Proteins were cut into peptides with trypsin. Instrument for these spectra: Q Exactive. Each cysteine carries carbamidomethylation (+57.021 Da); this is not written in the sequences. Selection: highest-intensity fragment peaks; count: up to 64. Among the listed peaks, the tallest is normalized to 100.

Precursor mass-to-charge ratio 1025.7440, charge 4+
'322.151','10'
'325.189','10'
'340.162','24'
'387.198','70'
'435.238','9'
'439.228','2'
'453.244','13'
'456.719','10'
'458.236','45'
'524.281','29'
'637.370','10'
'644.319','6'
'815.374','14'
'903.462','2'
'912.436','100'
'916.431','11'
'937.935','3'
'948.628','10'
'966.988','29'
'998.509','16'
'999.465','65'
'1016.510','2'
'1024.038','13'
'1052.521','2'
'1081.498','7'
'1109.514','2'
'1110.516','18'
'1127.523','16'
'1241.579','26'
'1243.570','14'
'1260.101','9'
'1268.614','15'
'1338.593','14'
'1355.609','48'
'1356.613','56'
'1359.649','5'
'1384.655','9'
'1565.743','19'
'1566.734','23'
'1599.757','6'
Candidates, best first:
1) THTIAINNANTFQHQLGALGCSANPINNQSPGNWAPDR - 0.90
Mods: only the fixed ones
Formula: C174H267N57O57S
Monoisotopic mass: 4098.9467 Da
Precursor neutral mass: 4098.947 Da
Order not shown by the fragments: T1-T3, N7-A18, L19-N24, P25-I26, G32-N33, P36-R38
Marked peaks:
'322.151','10' = b3-H2O
'325.189','10' = internal-NPI
'340.162','24' = b3
'387.198','70' = y3
'435.238','9' = b4-H2O
'439.228','2' = internal-NPIN
'453.244','13' = b4
'456.719','10' = y8(2+)
'458.236','45' = y4
'524.281','29' = b5
'637.370','10' = b6
'644.319','6' = y5
'815.374','14' = y7
'903.462','2' = ?
'912.436','100' = y8
'916.431','11' = ?
'937.935','3' = ?
'948.628','10' = ?
'966.988','29' = b18(2+)
'998.509','16' = ?
'999.465','65' = y9
'1016.510','2' = ?
'1024.038','13' = ?
'1052.521','2' = ?
'1081.498','7' = ?
'1109.514','2' = y10-H2O
'1110.516','18' = ?
'1127.523','16' = y10
'1241.579','26' = ?
'1243.570','14' = ?
'1260.101','9' = y24-H2O(2+)
'1268.614','15' = ?
'1338.593','14' = y12-NH3
'1355.609','48' = y12
'1356.613','56' = y12 iso1
'1359.649','5' = ?
'1384.655','9' = ?
'1565.743','19' = y14
'1566.734','23' = y14 iso1
'1599.757','6' = ?